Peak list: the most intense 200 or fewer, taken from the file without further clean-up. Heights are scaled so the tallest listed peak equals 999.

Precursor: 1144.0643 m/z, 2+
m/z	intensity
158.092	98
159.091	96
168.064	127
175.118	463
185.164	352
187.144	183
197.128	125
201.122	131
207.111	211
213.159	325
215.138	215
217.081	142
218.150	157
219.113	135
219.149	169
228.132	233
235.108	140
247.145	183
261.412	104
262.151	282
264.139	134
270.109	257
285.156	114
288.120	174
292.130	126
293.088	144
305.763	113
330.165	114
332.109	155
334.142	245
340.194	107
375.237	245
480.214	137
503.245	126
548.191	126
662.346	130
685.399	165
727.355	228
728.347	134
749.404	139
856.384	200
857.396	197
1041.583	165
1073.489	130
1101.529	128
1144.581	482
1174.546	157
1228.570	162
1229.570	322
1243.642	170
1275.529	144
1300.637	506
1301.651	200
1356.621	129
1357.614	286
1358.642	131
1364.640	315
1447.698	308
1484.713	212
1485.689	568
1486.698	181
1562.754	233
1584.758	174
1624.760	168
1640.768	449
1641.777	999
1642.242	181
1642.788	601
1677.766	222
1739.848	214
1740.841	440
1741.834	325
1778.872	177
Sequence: FANTLVGVQQEMLEFNQYR (near certain)
PTMs: none
Elemental formula: C102H155N27O31S
Calculated mass: 2286.1103 Da
Bond coverage: 10 of 18
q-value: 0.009
Observed mass: 2286.114 Da
Residues the ladder does not order: F1-A2, N3-L5, E11-L13, F15-Y18
Peak labels: 158.092 y1-NH3; 175.118 y1; 219.113 b2; 285.156 internal GVQ; 727.355 y5; 856.384 y6; 1229.570 y9; 1300.637 b12-H2O; 1301.651 b12-H2O M+1; 1357.614 y10; 1485.689 y11; 1486.698 y11 M+1; 1584.758 y12; 1624.760 y13-NH3; 1641.777 y13; 1642.788 y13 M+1; 1740.841 y14; 1741.834 y14 M+1

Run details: Cleaved with trypsin. Acquisition instrument: Orbitrap Fusion Lumos.